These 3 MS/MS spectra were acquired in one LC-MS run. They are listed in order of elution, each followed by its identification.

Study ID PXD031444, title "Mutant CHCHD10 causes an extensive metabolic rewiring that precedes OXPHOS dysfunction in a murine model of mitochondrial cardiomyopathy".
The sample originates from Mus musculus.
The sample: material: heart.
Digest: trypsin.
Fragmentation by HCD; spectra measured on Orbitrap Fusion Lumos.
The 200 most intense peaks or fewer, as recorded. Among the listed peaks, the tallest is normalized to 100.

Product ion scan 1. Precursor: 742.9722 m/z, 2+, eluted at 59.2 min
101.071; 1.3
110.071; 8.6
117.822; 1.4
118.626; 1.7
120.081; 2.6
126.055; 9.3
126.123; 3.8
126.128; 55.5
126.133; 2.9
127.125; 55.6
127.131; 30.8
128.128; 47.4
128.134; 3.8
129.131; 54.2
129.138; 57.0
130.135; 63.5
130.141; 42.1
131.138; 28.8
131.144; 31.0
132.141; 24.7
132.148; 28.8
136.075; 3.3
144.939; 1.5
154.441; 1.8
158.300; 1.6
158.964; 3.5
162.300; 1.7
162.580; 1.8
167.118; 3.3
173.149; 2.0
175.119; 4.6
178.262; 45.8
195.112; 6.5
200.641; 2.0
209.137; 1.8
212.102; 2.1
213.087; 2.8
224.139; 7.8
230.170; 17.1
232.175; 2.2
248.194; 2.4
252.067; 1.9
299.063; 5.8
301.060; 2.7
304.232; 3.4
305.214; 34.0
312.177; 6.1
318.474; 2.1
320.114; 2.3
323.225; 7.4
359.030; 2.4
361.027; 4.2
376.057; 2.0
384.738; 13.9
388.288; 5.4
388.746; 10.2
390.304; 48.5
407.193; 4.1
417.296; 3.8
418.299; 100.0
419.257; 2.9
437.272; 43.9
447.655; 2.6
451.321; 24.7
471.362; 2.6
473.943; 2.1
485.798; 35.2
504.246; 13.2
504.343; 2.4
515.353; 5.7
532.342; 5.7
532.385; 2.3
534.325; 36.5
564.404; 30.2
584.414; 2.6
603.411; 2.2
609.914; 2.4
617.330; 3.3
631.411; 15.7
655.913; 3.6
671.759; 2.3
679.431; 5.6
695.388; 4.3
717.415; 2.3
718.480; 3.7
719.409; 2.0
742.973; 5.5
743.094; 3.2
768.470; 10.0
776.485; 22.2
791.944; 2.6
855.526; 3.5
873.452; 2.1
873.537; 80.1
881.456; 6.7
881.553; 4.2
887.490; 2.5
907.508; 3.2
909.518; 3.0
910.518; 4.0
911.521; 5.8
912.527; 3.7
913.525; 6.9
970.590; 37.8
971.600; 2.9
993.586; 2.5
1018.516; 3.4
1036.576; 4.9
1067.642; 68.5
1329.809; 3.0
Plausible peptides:
* (tmtpro)-LPPPPDIK(tmtpro) (almost certain, 99%)
Calculated mass: 1483.9259 Da
Cleavages seen: 7 of 7
Annotation:
reporter	126.123
reporter	126.128
reporter	126.133
reporter	127.125
reporter	127.131
reporter	128.128
reporter	128.134
reporter	129.131
reporter	129.138
reporter	130.135
reporter	130.141
reporter	131.138
reporter	131.144
reporter	132.141
reporter	132.148
internal PP-CO	167.118
internal PP	195.112
internal PD	213.087
whole tag	305.214
y_4²⁺	388.746
a_1	390.304
internal PPPD	407.193
b_1	418.299
y_5²⁺	437.272
y_1	451.321
y_6²⁺	485.798
internal PPPPD	504.246
b_2	515.353
y_7²⁺	534.325
y_2	564.404
a_3	584.414
internal PPPPDI	617.330
y_3	679.431
precursor²⁺	742.973
y_4	776.485
y_5-H2O	855.526
y_5	873.537
y_6	970.590
y_6 13C	971.600
y_7	1067.642

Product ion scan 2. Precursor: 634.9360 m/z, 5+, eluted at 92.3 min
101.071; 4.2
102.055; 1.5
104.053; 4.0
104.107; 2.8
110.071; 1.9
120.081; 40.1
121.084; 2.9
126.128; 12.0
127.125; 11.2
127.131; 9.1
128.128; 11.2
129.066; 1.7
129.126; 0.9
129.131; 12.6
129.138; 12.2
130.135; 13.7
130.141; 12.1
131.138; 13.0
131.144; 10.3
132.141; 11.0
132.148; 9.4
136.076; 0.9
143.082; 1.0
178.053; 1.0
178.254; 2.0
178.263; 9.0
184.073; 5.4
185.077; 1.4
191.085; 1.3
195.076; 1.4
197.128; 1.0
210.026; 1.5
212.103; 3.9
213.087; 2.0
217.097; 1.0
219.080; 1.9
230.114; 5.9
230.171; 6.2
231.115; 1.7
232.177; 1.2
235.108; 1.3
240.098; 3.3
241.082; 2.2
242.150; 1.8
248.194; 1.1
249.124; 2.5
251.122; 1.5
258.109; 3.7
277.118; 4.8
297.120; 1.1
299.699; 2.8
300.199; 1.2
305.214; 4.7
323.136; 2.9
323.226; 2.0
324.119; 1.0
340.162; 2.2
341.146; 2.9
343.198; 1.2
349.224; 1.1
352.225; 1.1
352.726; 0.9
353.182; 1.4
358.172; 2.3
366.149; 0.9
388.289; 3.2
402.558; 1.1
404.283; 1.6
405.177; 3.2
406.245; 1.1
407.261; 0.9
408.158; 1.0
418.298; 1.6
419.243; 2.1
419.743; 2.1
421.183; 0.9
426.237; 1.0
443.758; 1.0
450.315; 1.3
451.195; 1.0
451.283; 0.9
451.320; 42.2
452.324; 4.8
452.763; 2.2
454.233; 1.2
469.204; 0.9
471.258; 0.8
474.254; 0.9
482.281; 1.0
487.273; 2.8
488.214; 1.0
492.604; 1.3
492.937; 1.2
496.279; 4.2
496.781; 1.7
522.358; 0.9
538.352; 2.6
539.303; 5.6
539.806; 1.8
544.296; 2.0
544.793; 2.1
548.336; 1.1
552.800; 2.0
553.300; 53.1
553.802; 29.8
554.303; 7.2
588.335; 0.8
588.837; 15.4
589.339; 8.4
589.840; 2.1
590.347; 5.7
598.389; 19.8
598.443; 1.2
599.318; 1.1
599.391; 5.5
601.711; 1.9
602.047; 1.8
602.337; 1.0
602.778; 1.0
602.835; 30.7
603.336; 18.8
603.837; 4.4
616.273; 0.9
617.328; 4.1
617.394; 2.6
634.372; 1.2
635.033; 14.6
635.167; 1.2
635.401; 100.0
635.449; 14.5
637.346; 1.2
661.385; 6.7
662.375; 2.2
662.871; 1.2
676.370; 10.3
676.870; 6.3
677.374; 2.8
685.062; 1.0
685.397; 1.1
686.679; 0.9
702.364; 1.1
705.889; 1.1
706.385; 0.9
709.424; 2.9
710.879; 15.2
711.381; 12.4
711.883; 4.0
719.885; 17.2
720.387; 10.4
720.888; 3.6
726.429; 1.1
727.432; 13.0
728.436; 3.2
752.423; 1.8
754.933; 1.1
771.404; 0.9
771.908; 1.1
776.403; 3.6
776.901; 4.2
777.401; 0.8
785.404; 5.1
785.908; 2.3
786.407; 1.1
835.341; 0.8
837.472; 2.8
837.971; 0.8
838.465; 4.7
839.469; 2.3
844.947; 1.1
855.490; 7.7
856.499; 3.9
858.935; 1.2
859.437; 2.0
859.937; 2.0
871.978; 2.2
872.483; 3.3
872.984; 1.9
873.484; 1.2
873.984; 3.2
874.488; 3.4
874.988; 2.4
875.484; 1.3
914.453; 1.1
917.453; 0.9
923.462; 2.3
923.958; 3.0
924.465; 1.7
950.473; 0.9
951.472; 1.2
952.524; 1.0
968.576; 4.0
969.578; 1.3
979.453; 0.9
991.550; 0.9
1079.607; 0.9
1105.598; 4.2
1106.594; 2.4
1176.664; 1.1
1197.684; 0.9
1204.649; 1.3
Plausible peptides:
* (tmtpro)-RIEGGSSNVFSMFEQTQIQEFK(tmtpro) (almost certain, 99%)
Calculated mass: 3169.6363 Da
Cleavages seen: 16 of 21
Annotation:
Q immonium	101.071
E immonium	102.055
M immonium	104.053
F immonium	120.081
F immonium 13C	121.084
reporter	126.128
reporter	127.125
reporter	127.131
reporter	128.128
reporter	129.126
reporter	129.131
reporter	129.138
reporter	130.135
reporter	130.141
reporter	131.138
reporter	131.144
reporter	132.141
reporter	132.148
internal SM-CO	191.085
internal QT-H2O	212.103
internal FS-H2O	217.097
internal SM	219.080
internal QT	230.114
internal QT 13C	231.115
internal FS	235.108
internal EQ-H2O	240.098
internal QI	242.150
internal FE-CO	249.124
internal EQ	258.109
internal FE	277.118
y_2²⁺	299.699
y_2²⁺ 13C	300.199
whole tag	305.214
internal QTQ-H2O	340.162
internal TQI	343.198
b_3²⁺	352.225
b_3²⁺ 13C	352.726
internal QTQ	358.172
internal FSM	366.149
internal FEQ	405.177
internal MFE	408.158
y_4-H2O²⁺	419.243
y_4-H2O²⁺ 13C	419.743
b_6-H2O²⁺	443.758
y_1	451.320
y_1 13C	452.324
b_6²⁺	452.763
internal QTQI	471.258
b_7-H2O²⁺	487.273
b_7²⁺	496.279
b_7²⁺ 13C	496.781
b_8-H2O²⁺	544.296
b_8-NH3²⁺	544.793
b_8²⁺	553.300
b_8²⁺ 13C	553.802
b_8²⁺ 13C2	554.303
y_2	598.389
y_2 13C	599.391
b_9²⁺	602.835
b_9²⁺ 13C	603.336
b_9²⁺ 13C2	603.837
b_10²⁺	676.370
b_10²⁺ 13C	676.870
b_10²⁺ 13C2	677.374
y_3-H2O	709.424
b_11-H2O²⁺	710.879
b_11-H2O²⁺ 13C	711.381
b_11-H2O²⁺ 13C2	711.883
b_11²⁺	719.885
b_11²⁺ 13C	720.387
b_11²⁺ 13C2	720.888
y_3	727.432
y_3 13C	728.436
b_12-H2O²⁺	776.403
b_12-H2O²⁺ 13C	776.901
b_12-H2O²⁺ 13C2	777.401
b_12²⁺	785.404
b_12²⁺ 13C	785.908
b_12²⁺ 13C2	786.407
y_4-H2O	837.472
y_4-NH3	838.465
y_4-NH3 13C	839.469
y_4	855.490
y_4 13C	856.499
b_13²⁺	858.935
b_13²⁺ 13C	859.437
b_13²⁺ 13C2	859.937
b_14-H2O²⁺	914.453
b_14²⁺	923.462
b_14²⁺ 13C	923.958
b_14²⁺ 13C2	924.465
y_5	968.576
y_5 13C	969.578
b_7	991.550
y_6-NH3	1079.607
b_8	1105.598
b_8 13C	1106.594
y_7	1197.684

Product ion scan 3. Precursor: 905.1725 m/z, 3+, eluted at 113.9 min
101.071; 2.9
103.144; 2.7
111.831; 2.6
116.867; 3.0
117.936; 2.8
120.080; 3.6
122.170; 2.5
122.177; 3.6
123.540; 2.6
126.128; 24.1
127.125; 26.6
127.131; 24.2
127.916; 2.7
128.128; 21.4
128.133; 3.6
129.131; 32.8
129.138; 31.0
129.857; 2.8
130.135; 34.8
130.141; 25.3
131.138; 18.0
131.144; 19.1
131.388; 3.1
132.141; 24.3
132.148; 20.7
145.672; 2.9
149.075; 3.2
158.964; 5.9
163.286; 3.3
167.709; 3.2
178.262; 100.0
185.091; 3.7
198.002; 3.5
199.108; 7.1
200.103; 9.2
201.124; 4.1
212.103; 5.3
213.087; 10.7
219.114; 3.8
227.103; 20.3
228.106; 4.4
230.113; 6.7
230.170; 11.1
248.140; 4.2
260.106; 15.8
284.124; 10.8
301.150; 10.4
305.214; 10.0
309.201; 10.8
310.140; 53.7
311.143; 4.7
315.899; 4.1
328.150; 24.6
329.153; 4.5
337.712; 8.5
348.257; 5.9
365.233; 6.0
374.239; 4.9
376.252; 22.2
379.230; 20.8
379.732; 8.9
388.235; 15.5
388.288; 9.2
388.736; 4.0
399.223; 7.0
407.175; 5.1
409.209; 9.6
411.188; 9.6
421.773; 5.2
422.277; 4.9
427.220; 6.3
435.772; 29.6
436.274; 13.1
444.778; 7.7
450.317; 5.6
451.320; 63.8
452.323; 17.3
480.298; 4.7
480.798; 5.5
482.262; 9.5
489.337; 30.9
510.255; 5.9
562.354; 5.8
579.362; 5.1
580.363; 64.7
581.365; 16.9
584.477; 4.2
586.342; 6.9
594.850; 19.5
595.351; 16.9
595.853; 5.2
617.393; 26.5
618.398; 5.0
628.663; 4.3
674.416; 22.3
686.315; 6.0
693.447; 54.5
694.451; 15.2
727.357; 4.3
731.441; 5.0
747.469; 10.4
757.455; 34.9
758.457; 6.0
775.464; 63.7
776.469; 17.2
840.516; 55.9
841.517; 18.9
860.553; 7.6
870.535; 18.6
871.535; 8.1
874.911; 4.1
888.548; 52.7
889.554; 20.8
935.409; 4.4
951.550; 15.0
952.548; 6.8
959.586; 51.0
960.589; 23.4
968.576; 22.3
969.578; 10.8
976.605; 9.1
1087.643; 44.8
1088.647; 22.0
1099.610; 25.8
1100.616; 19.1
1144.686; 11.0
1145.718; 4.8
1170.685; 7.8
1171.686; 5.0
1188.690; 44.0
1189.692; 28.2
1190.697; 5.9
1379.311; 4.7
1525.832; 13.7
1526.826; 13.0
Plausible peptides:
* (tmtpro)-ALQGTIAQTPETVMQFLEK(tmtpro) (almost certain, 99%)
Calculated mass: 2712.5017 Da
Cleavages seen: 15 of 18
Annotation:
Q immonium	101.071
F immonium	120.080
reporter	126.128
reporter	127.125
reporter	127.131
reporter	128.128
reporter	128.133
reporter	129.131
reporter	129.138
reporter	130.135
reporter	130.141
reporter	131.138
reporter	131.144
reporter	132.141
reporter	132.148
internal TP	199.108
internal AQ	200.103
internal TV	201.124
internal QT-H2O	212.103
internal PE	227.103
internal PE 13C	228.106
internal QT	230.113
internal MQ	260.106
internal AQT	301.150
whole tag	305.214
internal TPE-H2O	310.140
internal TPE-H2O 13C	311.143
internal TPE	328.150
internal TPE 13C	329.153
a_1	348.257
b_1	376.252
internal MQF	407.175
internal PETV	427.220
y_1	451.320
y_1 13C	452.323
b_2	489.337
y_2-H2O	562.354
y_2	580.363
y_2 13C	581.365
b_3	617.393
b_3 13C	618.398
b_4	674.416
internal PETVMQ	686.315
y_3	693.447
y_3 13C	694.451
a_5	747.469
b_5-H2O	757.455
b_5-H2O 13C	758.457
b_5	775.464
b_5 13C	776.469
y_4	840.516
y_4 13C	841.517
a_6	860.553
b_6-H2O	870.535
b_6-H2O 13C	871.535
b_6	888.548
b_6 13C	889.554
y_5-NH3	951.550
y_5-NH3 13C	952.548
b_7	959.586
b_7 13C	960.589
y_5	968.576
y_5 13C	969.578
b_8	1087.643
b_8 13C	1088.647
y_6	1099.610
y_6 13C	1100.616
b_9-H2O	1170.685
b_9-H2O 13C	1171.686
b_9	1188.690
b_9 13C	1189.692
b_9 13C2	1190.697
y_10	1525.832
y_10 13C	1526.826